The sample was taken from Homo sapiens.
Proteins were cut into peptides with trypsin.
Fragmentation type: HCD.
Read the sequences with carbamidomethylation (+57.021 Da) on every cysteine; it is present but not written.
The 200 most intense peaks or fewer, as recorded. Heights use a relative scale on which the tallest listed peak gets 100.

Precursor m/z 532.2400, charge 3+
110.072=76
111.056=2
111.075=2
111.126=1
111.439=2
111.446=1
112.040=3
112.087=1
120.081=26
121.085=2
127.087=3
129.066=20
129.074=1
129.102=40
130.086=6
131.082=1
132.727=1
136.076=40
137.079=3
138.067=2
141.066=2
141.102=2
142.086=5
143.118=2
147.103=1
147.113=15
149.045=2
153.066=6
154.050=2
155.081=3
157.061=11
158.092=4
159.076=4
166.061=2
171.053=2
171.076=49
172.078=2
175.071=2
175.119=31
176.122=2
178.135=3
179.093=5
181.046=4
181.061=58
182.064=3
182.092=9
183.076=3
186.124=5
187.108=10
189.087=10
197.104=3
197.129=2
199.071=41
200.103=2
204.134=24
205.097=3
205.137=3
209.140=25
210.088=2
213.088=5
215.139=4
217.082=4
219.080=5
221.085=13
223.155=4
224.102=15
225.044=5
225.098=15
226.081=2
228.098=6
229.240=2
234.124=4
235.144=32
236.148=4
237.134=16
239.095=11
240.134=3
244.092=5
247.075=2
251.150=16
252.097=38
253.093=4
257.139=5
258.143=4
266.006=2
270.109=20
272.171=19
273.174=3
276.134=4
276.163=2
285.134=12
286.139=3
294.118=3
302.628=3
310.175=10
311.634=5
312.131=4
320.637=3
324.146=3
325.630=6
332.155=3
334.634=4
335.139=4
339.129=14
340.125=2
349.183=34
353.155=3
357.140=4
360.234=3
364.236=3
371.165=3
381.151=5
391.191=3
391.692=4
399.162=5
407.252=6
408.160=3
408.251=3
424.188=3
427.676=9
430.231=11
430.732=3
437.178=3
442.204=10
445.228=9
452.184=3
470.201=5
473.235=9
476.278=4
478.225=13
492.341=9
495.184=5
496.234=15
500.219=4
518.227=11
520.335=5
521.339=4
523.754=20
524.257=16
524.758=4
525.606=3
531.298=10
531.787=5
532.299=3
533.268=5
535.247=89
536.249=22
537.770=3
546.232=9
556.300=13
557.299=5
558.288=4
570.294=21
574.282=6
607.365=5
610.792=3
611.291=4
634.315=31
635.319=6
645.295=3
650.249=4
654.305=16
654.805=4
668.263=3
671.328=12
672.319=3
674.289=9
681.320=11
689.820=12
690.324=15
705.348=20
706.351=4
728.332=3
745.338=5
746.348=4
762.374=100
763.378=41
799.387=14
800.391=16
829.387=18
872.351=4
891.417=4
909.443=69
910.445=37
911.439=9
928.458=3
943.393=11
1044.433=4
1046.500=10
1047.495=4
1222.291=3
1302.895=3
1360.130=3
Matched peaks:
- 110.072: imm H
- 111.075: imm H iso1
- 112.087: imm R-NH3
- 120.081: imm F
- 121.085: imm F iso1
- 129.066: int(GA)
- 131.082: int(SA-CO)
- 141.066: int(SA-H2O)
- 157.061: int(SS-H2O)
- 158.092: y1-NH3
- 159.076: int(SA)
- 175.071: int(SS)
- 175.119: y1
- 176.122: y1 iso1
- 189.087: a2
- 197.104: int(SH-CO)
- 199.071: b2-H2O
- 205.097: int(FG)
- 217.082: b2
- 225.098: int(SH)
- 257.139: int(HF-CO)
- 270.109: b3-H2O
- 276.134: int(FGA)
- 285.134: int(HF)
- 286.139: int(VGE)
- 294.118: int(SSH-H2O)
- 312.131: int(SSH)
- 332.155: y3-NH3
- 334.634: b7-H2O^2
- 335.139: b7-H2O^2 iso1
- 349.183: y3
- 357.140: b4-H2O
- 399.162: int(SSSH)
- 478.225: y4
- 523.754: y10^2
- 524.257: y10^2 iso1
- 524.758: y10^2 iso2
- 535.247: y5
- 536.249: y5 iso1
- 610.792: y12^2
- 611.291: y12^2 iso1
- 634.315: y6
- 635.319: y6 iso1
- 645.295: y13-H2O^2
- 654.305: y13^2
- 654.805: y13^2 iso1
- 668.263: b7-H2O
- 689.820: y14^2
- 690.324: y14^2 iso1
- 705.348: y7
- 706.351: y7 iso1
- 762.374: y8
- 763.378: y8 iso1
- 872.351: b9-H2O
- 909.443: y9
- 910.445: y9 iso1
- 943.393: b10-H2O
- 1046.500: y10
- 1047.495: y10 iso1
Suggested sequence: [+42.0106]-SSASSSHFGAVGESSR, probability 99%
PTMs: acetylation on the N-terminus
Theoretical neutral mass: 1593.7019 Da
Precursor mass error: -2.4 ppm
Bonds covered: 12 of 15
Protein: Homeobox protein Hox-B5 (HOXB5, P09067)
Position in protein: 59-74
Taxon: Homo sapiens
Observed mass: 1593.698 Da
Residues whose order the peaks leave open: S1-S2